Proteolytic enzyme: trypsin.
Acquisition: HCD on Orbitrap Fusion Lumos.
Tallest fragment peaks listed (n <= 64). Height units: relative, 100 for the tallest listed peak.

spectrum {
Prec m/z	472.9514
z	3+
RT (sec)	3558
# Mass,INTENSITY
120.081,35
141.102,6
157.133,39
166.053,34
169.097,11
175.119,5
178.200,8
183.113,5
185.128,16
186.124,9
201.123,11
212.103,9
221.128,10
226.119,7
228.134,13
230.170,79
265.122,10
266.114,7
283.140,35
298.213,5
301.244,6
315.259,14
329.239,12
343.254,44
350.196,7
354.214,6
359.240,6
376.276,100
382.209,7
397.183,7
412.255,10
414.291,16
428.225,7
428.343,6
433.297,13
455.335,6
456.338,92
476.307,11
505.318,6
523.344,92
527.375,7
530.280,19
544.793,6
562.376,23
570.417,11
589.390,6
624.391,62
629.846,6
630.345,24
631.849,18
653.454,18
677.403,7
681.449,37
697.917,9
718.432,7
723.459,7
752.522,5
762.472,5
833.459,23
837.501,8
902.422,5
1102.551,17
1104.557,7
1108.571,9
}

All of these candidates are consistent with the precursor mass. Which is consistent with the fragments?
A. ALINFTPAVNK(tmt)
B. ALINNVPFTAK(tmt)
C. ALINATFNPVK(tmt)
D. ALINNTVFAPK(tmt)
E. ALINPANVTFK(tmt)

E fits best. Compare the matched b and y ions: 5 for A, 4 for B, 4 for C, 4 for D and 8 for E.

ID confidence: 0.99
Matched peaks: 120.08: immonium F; 157.13: a2+; 185.13: b2+; 230.17: whole tag; 283.14: int. NPA; 298.21: b3+; 376.28: y1+; 382.21: int. PANV; 397.18: int. NPAN; 412.26: b4+; 523.34: y2+; 624.39: y3+; 723.46: y4+; 837.50: y5+